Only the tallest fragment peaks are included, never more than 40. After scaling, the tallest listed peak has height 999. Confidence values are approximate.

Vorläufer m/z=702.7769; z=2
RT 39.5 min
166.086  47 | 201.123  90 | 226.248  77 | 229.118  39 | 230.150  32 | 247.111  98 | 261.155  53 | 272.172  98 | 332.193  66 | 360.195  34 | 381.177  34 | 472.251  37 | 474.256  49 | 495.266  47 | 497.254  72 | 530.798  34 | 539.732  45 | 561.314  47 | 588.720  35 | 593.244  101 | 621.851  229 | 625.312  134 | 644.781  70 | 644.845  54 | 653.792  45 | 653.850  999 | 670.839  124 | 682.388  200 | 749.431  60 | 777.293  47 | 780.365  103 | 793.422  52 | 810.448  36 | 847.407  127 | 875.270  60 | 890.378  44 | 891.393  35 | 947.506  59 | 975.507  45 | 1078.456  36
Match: EVSTLS(ph)DPGS(ph)PR
Chance of being right: 90%
Other possibilities: n/a
Elemental formula: C51H87N15O27P2; Share of listed intensity explained: 19%; Backbone bonds with an ion: 4 of 11; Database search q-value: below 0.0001; Neutral mass: 1403.539 Da
Labelled peaks:
272.17  y2
593.24  y5
875.27  y7
588.72  y10 2+
229.12  b2
495.27  y5-H3PO4
777.29  y7-H3PO4
890.38  y8-H3PO4
1078.46  y10-H3PO4
539.73  y10-H3PO4 2+
201.12  a2
653.79  prec-H3PO4 2+

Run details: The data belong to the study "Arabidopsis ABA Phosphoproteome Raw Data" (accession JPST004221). This one is from Arabidopsis thaliana. Sample conditions: strain: Col-0; genotype: wild type; material: shoot; treatment: abscisic acid (ABA); dose: 50 µM; time: 90 min; extract: phosphopeptide enrichment (HAMMOC). Digestion of the proteins employed trypsin. MS2 spectra: HCD, acquired on Q Exactive.